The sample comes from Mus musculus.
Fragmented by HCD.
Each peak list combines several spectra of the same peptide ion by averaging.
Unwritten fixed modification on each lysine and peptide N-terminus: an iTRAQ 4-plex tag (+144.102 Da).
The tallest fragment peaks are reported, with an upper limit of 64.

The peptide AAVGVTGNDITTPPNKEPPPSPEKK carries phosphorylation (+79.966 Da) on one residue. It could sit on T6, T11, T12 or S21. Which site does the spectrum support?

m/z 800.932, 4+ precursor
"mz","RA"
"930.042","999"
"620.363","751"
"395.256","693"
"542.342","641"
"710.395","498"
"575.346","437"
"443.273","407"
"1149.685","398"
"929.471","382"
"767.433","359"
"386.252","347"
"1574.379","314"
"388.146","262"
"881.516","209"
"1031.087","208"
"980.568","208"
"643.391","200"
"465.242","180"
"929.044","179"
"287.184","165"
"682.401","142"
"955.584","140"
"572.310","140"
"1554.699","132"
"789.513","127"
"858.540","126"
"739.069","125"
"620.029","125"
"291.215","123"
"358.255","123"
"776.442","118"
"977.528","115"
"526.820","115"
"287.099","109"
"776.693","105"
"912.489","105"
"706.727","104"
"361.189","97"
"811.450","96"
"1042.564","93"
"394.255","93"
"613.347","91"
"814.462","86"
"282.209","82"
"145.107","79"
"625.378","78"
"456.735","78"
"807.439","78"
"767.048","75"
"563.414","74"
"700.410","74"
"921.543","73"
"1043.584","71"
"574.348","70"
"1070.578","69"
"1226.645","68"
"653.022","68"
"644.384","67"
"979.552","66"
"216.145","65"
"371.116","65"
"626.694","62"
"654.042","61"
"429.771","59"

The position is S21, as in AAVGVTGNDITTPPNKEPPPS[Phospho]PEKK. Checked against y13^3 at 653.022 and b17^2 at 977.528: S21 fits, no fit for T12. ion(s): y13^3 at 653.022 and b17^2 at 977.528 | fits: S21 | does not fit: T11. When tested against b6 at 643.391, b9 at 929.471 and b17^2 at 977.528, the placement at S21 holds and the placement at T6 does not.

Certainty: 99%
Ion assignments: y13-H3PO4^2 = 930.042 | y4^2 = 395.256 | b5 = 542.342 | internal PPNKE = 710.395 | y8-H3PO4^2 = 575.346 | b4 = 443.273 | y8-H3PO4 = 1149.685 | b9 = 929.471 | b3 = 386.252 | internal TGND = 388.146 | y12-H3PO4^2 = 881.516 | y15-H3PO4^2 = 1031.087 | y14-H3PO4^2 = 980.568 | b6 = 643.391 | b2 = 287.184 | b7-H2O = 682.401 | y6-H3PO4 = 955.584 | y4 = 789.513 | y1 = 291.215 | a3 = 358.255 | prec-H3PO4^4 = 776.442 | b17^2 = 977.528 | y7-H3PO4^2 = 526.820 | internal GND = 287.099 | prec-H3PO4^4 M+1 = 776.693 | b10 = 1042.564 | internal PNKE = 613.347 | b8 = 814.462 | y2^2 = 282.209 | intact tag = 145.107 | b6-H2O = 625.378 | internal PPNKEP = 807.439 | y2 = 563.414 | b7 = 700.410 | b10 M+1 = 1043.584 | b12-H2O = 1226.645 | y13^3 = 653.022 | b6 M+1 = 644.384 | b1 = 216.145 | y5-H3PO4^2 = 429.771